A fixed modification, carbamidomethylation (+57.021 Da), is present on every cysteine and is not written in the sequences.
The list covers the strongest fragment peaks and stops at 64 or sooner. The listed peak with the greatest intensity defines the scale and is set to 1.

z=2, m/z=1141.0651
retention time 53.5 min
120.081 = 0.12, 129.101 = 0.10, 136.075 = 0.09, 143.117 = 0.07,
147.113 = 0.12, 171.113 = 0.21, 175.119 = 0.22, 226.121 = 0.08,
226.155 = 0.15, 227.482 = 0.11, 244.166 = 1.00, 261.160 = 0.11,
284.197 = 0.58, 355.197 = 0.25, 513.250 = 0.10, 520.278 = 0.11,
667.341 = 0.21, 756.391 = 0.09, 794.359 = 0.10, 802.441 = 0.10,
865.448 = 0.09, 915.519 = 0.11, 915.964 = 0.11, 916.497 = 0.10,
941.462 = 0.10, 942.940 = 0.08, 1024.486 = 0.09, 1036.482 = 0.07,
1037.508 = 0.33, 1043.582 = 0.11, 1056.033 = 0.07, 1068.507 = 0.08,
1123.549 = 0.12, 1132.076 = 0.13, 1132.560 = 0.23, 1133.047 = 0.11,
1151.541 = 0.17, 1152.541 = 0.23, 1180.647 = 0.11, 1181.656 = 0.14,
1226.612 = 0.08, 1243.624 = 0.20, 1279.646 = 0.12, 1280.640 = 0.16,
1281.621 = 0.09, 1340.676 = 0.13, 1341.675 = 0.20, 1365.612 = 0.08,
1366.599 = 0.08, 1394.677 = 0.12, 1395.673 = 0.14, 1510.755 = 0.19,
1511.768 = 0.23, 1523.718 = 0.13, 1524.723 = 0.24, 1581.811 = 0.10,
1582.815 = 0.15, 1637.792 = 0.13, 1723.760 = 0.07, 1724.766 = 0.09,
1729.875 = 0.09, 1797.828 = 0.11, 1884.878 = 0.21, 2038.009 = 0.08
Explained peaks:
- y_1 +K, 147.11
- y_2 +P, 244.17
- y_4 +FE, 520.28
- y_5 +F, 667.34
- y_8 +PCI, 1037.51
- y_9 +N(deam), 1152.54
- y_10 +K, 1280.64
- y_11 +D, 1395.67
- y_12 +E, 1524.72
- y_13 +I, 1637.79
- y_14 +C, 1797.83
- y_15 +S, 1884.88
- y_15++, 942.94
- y_17++ +LL, 1056.03
- b_2 +GL, 171.11
- b_3 +L, 284.20
- b_12, 1341.68
- y_1-H2O, 129.10
- y_2-H2O, 226.16
- y_3-H2O, 355.20
- b_11-H2O, 1226.61
- a_2, 143.12
- precursor-H2O++, 1132.08
- precursor-NH3++, 1132.56
- internal-IF, 261.16
- internal-PCIFFE, 794.36
- imm F, 120.08
Best hit: GLLLSCIEDKN(deam)PCIFFEPK (95%)
Precursor error: -0.6 ppm
Backbone bonds with an ion: 15 of 18
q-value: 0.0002
Protein match: 2-oxoisovalerate dehydrogenase subunit beta, mitochondrial (BCKDHB, P21839)
Observed mass: 2280.116 Da

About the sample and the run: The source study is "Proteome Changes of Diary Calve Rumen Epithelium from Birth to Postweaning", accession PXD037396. The sample comes from Bos taurus. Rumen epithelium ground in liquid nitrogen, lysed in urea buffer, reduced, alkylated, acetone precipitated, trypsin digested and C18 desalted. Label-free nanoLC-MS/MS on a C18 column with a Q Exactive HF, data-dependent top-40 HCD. Sample details: strain: Holstein; material: rumen epithelium. Proteolysis was carried out with trypsin. These are HCD spectra acquired on Q Exactive HF.